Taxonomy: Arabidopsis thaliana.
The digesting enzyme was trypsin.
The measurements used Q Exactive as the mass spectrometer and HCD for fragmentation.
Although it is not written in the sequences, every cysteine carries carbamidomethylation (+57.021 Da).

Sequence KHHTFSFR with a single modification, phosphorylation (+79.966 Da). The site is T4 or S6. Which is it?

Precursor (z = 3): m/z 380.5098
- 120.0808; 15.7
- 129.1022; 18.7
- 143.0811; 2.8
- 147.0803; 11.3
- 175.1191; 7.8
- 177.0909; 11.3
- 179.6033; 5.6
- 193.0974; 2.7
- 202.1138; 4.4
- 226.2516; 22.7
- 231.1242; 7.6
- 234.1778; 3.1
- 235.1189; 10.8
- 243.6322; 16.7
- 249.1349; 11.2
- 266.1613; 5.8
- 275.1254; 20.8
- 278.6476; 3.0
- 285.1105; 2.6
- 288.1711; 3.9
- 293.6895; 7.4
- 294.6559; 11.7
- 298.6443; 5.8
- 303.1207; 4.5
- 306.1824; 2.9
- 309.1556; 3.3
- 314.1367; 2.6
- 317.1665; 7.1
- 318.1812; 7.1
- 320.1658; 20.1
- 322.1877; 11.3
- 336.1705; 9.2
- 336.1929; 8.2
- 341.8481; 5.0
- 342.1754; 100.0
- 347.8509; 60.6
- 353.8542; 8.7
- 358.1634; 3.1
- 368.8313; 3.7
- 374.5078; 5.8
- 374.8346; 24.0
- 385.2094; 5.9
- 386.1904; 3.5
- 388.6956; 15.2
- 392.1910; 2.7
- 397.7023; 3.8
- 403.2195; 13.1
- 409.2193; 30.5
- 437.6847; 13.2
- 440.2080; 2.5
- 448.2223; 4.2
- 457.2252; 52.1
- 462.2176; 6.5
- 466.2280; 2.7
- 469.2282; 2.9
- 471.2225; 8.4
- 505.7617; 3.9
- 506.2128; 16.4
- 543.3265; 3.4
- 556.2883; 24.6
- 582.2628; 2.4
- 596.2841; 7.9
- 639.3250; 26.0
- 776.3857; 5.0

The site is T4: KHHT[+79.9663]FSFR. On the basis of y4²⁺ at 278.6476, y3 at 409.2193 and y4 at 556.2883, the site that fits is T4, not S6.

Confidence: almost certain, 99%
Assignments: immonium F at 120.0808; y1 at 175.1191; b3²⁺ at 202.1138; b4-H3PO4²⁺ at 243.6322; b2-NH3 at 249.1349; b2 at 266.1613; internal-HH at 275.1254; y4²⁺ at 278.6476; b5-H3PO4²⁺ at 317.1665; y5-H3PO4²⁺ at 320.1658; y2 at 322.1877; precursor-H3PO4³⁺ at 347.8509; precursor-H2O³⁺ at 374.5078; precursor-NH3³⁺ at 374.8346; b3-H2O at 385.2094; b3-NH3 at 386.1904; y6-H3PO4²⁺ at 388.6956; y3-NH3 at 392.1910; b3 at 403.2195; y3 at 409.2193; y6²⁺ at 437.6847; y7-H3PO4²⁺ at 457.2252; y7²⁺ at 506.2128; y4 at 556.2883; y5-H3PO4 at 639.3250; y6-H3PO4 at 776.3857